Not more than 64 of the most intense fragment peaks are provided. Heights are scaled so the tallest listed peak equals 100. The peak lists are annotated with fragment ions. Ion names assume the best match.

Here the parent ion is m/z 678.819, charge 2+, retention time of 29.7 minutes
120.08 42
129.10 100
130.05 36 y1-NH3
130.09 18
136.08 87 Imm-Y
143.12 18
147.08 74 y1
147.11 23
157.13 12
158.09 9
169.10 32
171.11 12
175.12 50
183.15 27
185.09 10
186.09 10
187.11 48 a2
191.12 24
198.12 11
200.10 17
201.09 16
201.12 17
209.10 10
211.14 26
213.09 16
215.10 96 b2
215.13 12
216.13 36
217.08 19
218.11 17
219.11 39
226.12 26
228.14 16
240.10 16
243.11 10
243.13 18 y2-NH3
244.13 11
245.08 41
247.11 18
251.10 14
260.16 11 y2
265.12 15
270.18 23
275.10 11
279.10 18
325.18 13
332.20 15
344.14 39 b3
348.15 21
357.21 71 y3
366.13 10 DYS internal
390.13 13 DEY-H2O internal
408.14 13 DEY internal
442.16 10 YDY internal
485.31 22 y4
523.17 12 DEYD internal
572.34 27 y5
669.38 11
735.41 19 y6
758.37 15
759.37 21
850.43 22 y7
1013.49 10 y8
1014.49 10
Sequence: VDEYDYSKPIQ 99%
Mods: none
Formula: C61H89N13O22
Theoretical neutral mass: 1355.6245 Da
Matched intensity: 40%
Bonds covered: 9 of 10
Protein's organism: Mus musculus
Precursor neutral mass: 1355.623 Da
Stretches of unproven order: V1-D2

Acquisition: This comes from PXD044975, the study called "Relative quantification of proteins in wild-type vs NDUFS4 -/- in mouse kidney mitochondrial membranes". Species of origin: Mus musculus. Sample conditions: material: kidney mitochondrial membranes; genotype: wild type; health: healthy; time: age 4-5 weeks. The protease here was trypsin. Instrument = Q Exactive HF; fragmentation = HCD.